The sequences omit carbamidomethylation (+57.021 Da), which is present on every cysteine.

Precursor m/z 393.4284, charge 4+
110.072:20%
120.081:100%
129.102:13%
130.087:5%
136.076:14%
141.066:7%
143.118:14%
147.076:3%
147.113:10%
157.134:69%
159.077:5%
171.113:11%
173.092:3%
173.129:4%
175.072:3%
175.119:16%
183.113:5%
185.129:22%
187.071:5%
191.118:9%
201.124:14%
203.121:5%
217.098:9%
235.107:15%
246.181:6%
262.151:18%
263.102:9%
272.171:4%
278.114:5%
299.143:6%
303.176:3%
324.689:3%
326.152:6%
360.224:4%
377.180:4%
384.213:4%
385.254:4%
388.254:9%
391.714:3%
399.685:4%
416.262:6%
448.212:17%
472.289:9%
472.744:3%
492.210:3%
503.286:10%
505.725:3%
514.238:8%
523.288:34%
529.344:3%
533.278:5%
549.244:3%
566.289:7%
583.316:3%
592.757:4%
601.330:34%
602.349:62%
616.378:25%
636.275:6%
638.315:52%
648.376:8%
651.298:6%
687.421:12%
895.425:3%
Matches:
  ADLSSSDPFHHDSR | 0.99
Precursor error: +2.3 ppm; Explained intensity: 29%; Cleavages seen: 12 of 13; Neutral mass: 1569.684 Da; Stretches of unproven order: A1-D2
Annotation:
175.119: y1
262.151: y2
377.180: y3
514.238: y4
651.298: y5
326.152: y5++
399.685: y6++
895.425: y7
448.212: y7++
299.143: y7+++
505.725: y8++
549.244: y9++
592.757: y10++
636.275: y11++
187.071: b2
159.077: a2
110.072: immonium H
120.081: immonium F

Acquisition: Conditions of this sample: organism: Synechococcus; treatment: cyanophage infection. Protease: trypsin. Instrument: Q Exactive; fragmentation: HCD.